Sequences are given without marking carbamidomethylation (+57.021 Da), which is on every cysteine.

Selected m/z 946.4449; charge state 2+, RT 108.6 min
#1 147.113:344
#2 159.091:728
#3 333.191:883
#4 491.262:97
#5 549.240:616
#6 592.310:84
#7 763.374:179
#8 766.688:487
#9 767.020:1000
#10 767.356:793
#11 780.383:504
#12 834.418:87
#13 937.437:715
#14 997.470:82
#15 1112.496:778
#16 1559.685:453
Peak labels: 147.11 y1, 159.09 imm W, 333.19 y2, 491.26 y4, 549.24 b4, 592.31 y5, 763.37 b6, 780.38 y7, 834.42 b7, 937.44 precursor-H2O++, 997.47 b8, 1112.50 b9, 1559.69 b14
Proposed peptide: YRNDTIAYDSTTGTWK, 0.99
Elemental formula: C83H122N22O29; Protein match: LPS-assembly protein LptD (lptD, A5VXJ8); Observed mass: 1890.875 Da; Stretches of unproven order: Y1-D4, T5-I6, S10-T11, G13-T14

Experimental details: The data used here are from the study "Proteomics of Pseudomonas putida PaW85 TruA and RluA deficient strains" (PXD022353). Sample organism: Pseudomonas putida KT2440. Proteins were digested with trypsin. The spectra were recorded on LTQ Orbitrap XL.